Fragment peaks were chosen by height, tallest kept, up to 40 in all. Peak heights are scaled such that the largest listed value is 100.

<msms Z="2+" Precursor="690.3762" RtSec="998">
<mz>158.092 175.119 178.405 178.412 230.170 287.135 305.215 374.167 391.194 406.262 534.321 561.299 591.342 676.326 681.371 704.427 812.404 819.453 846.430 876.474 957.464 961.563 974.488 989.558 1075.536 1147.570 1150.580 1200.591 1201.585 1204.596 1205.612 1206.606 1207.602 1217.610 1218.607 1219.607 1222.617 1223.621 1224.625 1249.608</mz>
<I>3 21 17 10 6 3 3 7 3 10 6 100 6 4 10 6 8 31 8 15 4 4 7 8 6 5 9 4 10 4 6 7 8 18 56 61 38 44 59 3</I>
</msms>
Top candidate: [+304.2071]-TQGLDGLSER (99%)
Modifications: a TMTpro tag on the N-terminus; Molecular formula: C51[13C]7H99N15[15N]2O21; Calculated mass: 1378.7377 Da; Precursor mass error: +0.1 ppm; Matched intensity: 41%
Peak labels: y1-NH3 (158.092) | y1 (175.119) | y2-NH3 (287.135) | tag ion (305.215) | y3-NH3 (374.167) | y3 (391.194) | b1 (406.262) | b2 (534.321) | y5 (561.299) | b3 (591.342) | y6 (676.326) | prec-H2O 2+ (681.371) | b4 (704.427) | b5 (819.453) | y8 (846.430) | b6 (876.474) | y9-NH3 (957.464) | a7 (961.563) | y9 (974.488) | b7 (989.558)

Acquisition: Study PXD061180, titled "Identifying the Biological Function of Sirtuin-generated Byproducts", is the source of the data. Sample species: Homo sapiens. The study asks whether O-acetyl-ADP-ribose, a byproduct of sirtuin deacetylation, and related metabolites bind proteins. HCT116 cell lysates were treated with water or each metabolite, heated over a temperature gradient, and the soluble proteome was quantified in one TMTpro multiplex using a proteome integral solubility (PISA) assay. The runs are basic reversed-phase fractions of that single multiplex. Recorded for this sample: strain: HCT116; material: cell lysate; extract: soluble fraction after 48-58 °C heat gradient; multiplexed treatments: water control, O-acetyl-ADP-ribose, ADP-ribose, nicotinamide, NAD, AMP (1 mM each). Protein digestion was performed with trypsin. Spectra from Orbitrap Fusion Lumos, fragmentation method HCD.